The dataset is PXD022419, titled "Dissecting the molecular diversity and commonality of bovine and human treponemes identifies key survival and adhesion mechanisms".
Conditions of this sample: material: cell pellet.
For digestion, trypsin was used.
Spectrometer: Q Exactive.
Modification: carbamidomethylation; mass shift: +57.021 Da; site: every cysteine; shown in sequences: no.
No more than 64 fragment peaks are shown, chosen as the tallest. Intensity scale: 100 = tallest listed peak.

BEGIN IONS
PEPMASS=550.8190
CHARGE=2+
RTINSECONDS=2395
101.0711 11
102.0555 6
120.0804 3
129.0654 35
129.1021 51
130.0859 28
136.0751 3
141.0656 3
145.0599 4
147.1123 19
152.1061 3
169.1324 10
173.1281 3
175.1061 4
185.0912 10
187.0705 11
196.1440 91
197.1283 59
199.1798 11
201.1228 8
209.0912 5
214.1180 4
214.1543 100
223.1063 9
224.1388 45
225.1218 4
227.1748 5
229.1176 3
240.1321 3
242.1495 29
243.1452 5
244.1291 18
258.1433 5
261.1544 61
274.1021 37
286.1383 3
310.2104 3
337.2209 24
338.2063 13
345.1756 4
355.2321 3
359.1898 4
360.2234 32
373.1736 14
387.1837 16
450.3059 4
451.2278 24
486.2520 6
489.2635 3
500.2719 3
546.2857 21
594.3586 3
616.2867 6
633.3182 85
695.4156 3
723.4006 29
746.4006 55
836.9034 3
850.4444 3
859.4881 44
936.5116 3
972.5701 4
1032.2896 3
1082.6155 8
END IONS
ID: QILLSGEVNK (prob. 65%); or QIILSGEVNK (prob. 30%)
I/L variants: identical fragment masses.
Marked peaks, taking the likeliest candidate:
a1 101.07
Imm-E 102.06
y1-H2O 129.10
y1-NH3 130.09
int SG 145.06
y1 147.11
int LS-CO 173.13
int GE 187.07
int IL-CO 199.18
int LS 201.12
int VN 214.12
a2 214.15
b2-H2O 224.14
b2-NH3 225.12
int IL 227.17
int EV 229.12
int LSG-H2O 240.13
b2 242.15
y2-H2O 243.15
y2-NH3 244.13
int LSG 258.14
y2 261.15
int SGE 274.10
int GEV 286.14
b3-H2O 337.22
b3-NH3 338.21
b3 355.23
y3 360.22
int SGEV 373.17
int LSGE 387.18
b4-H2O 450.31
y4 489.26
y5 546.29
b6-H2O 594.36
y6-NH3 616.29
y6 633.32
b7-H2O 723.40
y7 746.40
y8 859.49
b9-H2O 936.51
y9 972.57